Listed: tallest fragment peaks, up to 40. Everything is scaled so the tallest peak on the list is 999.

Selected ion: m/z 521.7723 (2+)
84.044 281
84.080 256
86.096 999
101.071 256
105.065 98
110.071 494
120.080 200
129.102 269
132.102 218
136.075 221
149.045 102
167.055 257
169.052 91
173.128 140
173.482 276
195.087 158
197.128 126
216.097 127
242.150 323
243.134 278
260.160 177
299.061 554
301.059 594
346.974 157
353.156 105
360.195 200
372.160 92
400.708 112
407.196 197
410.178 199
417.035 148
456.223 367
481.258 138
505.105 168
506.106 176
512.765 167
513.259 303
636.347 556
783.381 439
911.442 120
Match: SQHGLLM[+15.9949]QL
Assignment confidence: 99%
Also possible: n/a
Modifications: oxidation on M7
Calculated monoisotopic mass: 1041.5277 Da
Mass error: +2.2 ppm
Intensity explained: 57%
Bonds covered: 6 of 8
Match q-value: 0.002
From protein: Exportin-7 (XPO7, Q9UIA9)
Precursor neutral mass: 1041.530 Da
Order not fixed by the main ion series: S1-Q2
Peak labels: {"84.044": "Q-NH3 immonium", "86.096": "L/I immonium", "101.071": "Q immonium", "110.071": "H immonium", "132.102": "y(1)", "195.087": "int. HG", "216.097": "b(2)", "242.150": "y(2)-H2O", "243.134": "y(2)-NH3", "260.160": "y(2)", "353.156": "b(3)", "407.196": "y(3)", "410.178": "b(4)", "456.223": "b(8)++", "512.765": "p-H2O++", "513.259": "p-NH3++", "636.347": "b(6)", "783.381": "b(7)", "911.442": "b(8)"}

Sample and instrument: Origin (species): Homo sapiens. Experimental condition: run type: fraction series; strain: SK-N-MC expressing HLA-A*02:01; material: cells; health: Ewing sarcoma; treatment: interferon gamma; dose: 100 IU/mL; time: 24 h; extract: HLA class I peptides (bb7.2 immunoprecipitation); fraction: 6. Peptides analyzed as is, no protease digest. Spectra were acquired by HCD fragmentation; the instrument was Orbitrap Fusion.